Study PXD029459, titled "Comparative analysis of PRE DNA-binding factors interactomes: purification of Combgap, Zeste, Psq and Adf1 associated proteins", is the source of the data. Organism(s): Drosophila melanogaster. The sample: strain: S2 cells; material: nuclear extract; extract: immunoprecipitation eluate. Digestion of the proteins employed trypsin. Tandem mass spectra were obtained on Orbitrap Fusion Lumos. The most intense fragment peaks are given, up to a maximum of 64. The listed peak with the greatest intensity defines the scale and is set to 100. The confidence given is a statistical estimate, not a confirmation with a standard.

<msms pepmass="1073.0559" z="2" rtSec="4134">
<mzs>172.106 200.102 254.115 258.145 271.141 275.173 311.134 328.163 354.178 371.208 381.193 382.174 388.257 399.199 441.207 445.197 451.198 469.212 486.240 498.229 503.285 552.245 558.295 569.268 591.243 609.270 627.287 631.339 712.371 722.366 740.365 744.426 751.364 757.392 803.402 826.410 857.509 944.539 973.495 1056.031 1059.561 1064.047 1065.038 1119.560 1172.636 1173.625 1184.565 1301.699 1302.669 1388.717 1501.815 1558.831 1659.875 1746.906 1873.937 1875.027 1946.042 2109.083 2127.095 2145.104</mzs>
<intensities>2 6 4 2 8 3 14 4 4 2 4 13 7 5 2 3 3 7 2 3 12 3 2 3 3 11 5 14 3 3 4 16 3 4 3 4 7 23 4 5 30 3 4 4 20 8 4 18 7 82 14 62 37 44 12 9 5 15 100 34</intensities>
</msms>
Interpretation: QAAGASTGLSELDSLLQDLQK
Match probability: 0.99
Modifications: none
Elemental formula: C90H153N25O35
Calculated mass: 2144.0961 Da
Error: +0.5 ppm
Cleavages seen: 18 of 20
Precursor neutral mass: 2144.097 Da
Order not fixed by the main ion series: Q1-A2, Q20-K21
Peak labels: 172.11 [a2], 200.10 [b2], 254.12 [b3-NH3], 258.15 [y2-NH3], 271.14 [b3], 275.17 [y2], 311.13 [b4-NH3], 328.16 [b4], 381.19 [b5-H2O], 382.17 [b5-NH3], 388.26 [y3], 399.20 [b5], 469.21 [b6-NH3], 486.24 [b6], 503.29 [y4], 569.27 [b7-H2O], 631.34 [y5], 740.37 [b9-NH3], 744.43 [y6], 757.39 [b9], 826.41 [b10-H2O], 857.51 [y7], 944.54 [y8], 973.50 [y19^2], 1059.56 [y9], 1064.05 [prec-H2O^2], 1172.64 [y10], 1184.57 [b13-NH3], 1301.70 [y11], 1388.72 [y12], 1501.82 [y13], 1558.83 [y14], 1659.88 [y15], 1746.91 [y16], 1946.04 [y19], 2145.10 [prec]